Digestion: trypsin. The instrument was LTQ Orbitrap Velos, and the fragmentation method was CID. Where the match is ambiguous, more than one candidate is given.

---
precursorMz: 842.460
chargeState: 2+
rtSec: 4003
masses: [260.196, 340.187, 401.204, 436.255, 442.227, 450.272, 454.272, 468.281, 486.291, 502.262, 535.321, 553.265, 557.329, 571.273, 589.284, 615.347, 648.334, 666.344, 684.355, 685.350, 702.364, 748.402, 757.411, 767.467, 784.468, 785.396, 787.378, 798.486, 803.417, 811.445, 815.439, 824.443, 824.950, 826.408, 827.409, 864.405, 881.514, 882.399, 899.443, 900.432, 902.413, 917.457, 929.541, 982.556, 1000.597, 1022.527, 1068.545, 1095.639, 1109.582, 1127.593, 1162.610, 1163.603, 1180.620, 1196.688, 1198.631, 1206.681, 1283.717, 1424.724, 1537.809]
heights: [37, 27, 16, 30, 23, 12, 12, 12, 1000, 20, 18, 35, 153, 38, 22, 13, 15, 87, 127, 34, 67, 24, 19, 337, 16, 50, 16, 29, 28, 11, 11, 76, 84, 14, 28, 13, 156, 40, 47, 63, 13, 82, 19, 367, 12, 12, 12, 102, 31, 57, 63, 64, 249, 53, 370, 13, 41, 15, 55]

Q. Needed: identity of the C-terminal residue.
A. K, that is, lysine.

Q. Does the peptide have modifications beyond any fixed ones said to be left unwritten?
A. Negative.

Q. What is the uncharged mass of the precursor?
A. Mass (neutral) 1682.905 Da, computed as (m/z − 1.00728) × 2.

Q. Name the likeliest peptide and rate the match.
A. {"IGTESTITNPLAPEIK": "almost certain"}

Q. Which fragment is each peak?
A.
- 260.196: y2
- 486.291: y4
- 557.329: y5
- 767.467: y7
- 881.514: y8
- 982.556: y9
- 1095.639: y10
- 1196.688: y11
- 1283.717: y12
- 757.411: y14++
- 401.204: b4
- 589.284: b6
- 702.364: b7
- 803.417: b8
- 917.457: b9
- 1127.593: b11
- 1198.631: b12
- 1424.724: b14
- 1537.809: b15
- 468.281: y4-H2O
- 748.402: y14-H2O++
- 571.273: b6-H2O
- 684.355: b7-H2O
- 785.396: b8-H2O
- 899.443: b9-H2O
- 900.432: b9-NH3
- 1109.582: b11-H2O
- 1180.620: b12-H2O
- 340.187: PEI internal

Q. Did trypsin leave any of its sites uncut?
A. No.